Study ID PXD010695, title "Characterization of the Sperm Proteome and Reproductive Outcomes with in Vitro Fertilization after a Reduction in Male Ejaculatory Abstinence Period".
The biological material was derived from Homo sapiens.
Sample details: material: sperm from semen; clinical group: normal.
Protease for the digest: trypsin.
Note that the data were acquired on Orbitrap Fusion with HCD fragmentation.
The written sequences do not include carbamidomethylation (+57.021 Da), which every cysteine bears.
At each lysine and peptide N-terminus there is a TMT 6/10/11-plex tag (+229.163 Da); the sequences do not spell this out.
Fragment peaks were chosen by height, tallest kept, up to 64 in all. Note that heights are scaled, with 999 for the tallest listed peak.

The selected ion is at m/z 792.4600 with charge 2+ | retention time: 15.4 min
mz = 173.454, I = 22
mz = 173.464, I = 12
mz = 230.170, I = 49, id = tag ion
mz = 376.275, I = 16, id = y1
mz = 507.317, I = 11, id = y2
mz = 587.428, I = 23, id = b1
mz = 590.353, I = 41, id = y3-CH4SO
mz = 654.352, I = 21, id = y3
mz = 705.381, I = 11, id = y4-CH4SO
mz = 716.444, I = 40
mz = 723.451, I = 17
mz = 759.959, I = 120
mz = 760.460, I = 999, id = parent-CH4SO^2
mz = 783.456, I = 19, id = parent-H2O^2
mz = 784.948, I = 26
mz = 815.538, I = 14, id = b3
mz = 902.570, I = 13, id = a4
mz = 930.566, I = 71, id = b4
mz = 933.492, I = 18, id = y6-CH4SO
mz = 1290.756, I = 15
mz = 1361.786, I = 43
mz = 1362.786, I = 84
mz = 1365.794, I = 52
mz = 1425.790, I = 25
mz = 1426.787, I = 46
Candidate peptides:
1. KVEDM(+15.99)MK, probability 55%
2. KEVDM(+15.99)MK, probability 35%
More than one peptide fits the precursor and some of the fragments.